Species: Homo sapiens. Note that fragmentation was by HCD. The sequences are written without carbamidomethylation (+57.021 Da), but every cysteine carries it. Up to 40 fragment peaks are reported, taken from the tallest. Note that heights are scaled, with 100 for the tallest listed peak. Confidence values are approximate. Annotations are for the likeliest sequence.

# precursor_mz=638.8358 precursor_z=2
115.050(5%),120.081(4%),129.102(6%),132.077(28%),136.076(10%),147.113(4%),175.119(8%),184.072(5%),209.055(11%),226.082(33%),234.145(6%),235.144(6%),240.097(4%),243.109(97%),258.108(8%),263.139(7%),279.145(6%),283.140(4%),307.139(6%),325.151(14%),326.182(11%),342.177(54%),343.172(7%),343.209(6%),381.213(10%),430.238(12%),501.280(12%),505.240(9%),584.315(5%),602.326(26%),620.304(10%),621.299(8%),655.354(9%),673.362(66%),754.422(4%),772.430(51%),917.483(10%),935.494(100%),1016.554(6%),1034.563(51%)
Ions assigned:
- 136.08: immonium Y
- 175.12: y1
- 226.08: b2-17
- 235.14: VY-28 internal
- 243.11: b2
- 263.14: VY internal
- 325.15: b3-17
- 326.18: y3-17
- 342.18: b3
- 343.21: y3
- 430.24: y4
- 501.28: y5
- 505.24: b4
- 584.32: y6-18
- 602.33: y6
- 655.35: y7-18
- 673.36: y7
- 754.42: y8-18
- 772.43: y8
- 917.48: y9-18
- 935.49: y9
- 1016.55: y10-18
- 1034.56: y10
Ranking:
1) NQVYVATASPAR (prob. 0.99)
Formula: C55H89N17O18 | Theoretical neutral mass: 1275.6571 Da | From protein: Omega-amidase NIT2 (NIT2, Q9NQR4) | Residues: 199-210 | Species: Homo sapiens | Residues the ladder does not order: N1-Q2, P10-A11